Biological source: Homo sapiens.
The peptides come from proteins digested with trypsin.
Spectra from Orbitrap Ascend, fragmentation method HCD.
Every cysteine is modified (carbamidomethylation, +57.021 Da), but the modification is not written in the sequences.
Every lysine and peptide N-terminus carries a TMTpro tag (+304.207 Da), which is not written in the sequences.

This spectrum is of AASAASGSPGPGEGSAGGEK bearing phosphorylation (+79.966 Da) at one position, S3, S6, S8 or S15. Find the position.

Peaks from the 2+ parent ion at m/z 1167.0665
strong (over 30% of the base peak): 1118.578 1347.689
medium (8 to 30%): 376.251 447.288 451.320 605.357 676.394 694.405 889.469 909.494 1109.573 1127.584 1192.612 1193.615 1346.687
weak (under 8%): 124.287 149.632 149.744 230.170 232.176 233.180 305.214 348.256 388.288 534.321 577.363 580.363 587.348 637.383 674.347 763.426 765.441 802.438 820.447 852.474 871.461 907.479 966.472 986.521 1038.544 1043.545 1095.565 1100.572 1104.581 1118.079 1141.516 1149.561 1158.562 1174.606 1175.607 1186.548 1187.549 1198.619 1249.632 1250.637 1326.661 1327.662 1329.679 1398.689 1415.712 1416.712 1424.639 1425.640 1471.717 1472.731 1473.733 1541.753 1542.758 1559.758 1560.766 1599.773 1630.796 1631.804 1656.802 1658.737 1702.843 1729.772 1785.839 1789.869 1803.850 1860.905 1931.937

The modification is assigned to S8: AASAASGS(ph)PGPGEGSAGGEK. The observation of b_6 at 763.426 and b_7 at 820.447 is consistent with S8 and inconsistent with S6. S8 accounts for b_3 at 534.321, b_4 at 605.357 and b_6 at 763.426, which S3 cannot do. Checked against y_7 at 909.494, y_10 at 1192.612 and y_12 at 1346.687: S8 fits, no fit for S15.

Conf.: 99%
Fragment ions: intact tag = 305.214, a_1 = 348.256, b_1 = 376.251, b_2 = 447.288, y_1 = 451.320, b_3 = 534.321, a_4 = 577.363, y_2 = 580.363, b_4-H2O = 587.348, b_4 = 605.357, y_3 = 637.383, b_5 = 676.394, y_4 = 694.405, b_6 = 763.426, y_5 = 765.441, b_7-H2O = 802.438, b_7 = 820.447, y_6 = 852.474, b_8-H3PO4 = 889.469, y_7 = 909.494, b_9-H3PO4 = 986.521, y_8 = 1038.544, b_10-H3PO4 = 1043.545, y_9 = 1095.565, precursor-H3PO4(2+) = 1118.079, b_10 = 1141.516, precursor-NH3(2+) = 1158.562, y_10-H2O = 1174.606, y_10-H2O iso1 = 1175.607, y_10 = 1192.612, y_10 iso1 = 1193.615, y_11 = 1249.632, b_13-H3PO4 = 1326.661, b_13-H3PO4 iso1 = 1327.662, y_12 = 1346.687, y_12 iso1 = 1347.689, y_13-H3PO4 = 1415.712, y_13-H3PO4 iso1 = 1416.712, b_13 = 1424.639, b_13 iso1 = 1425.640, y_14-H3PO4 = 1472.731, y_14-H3PO4 iso1 = 1473.733, b_16-H3PO4 = 1541.753, y_15-H3PO4 = 1559.758, y_16-H3PO4 = 1630.796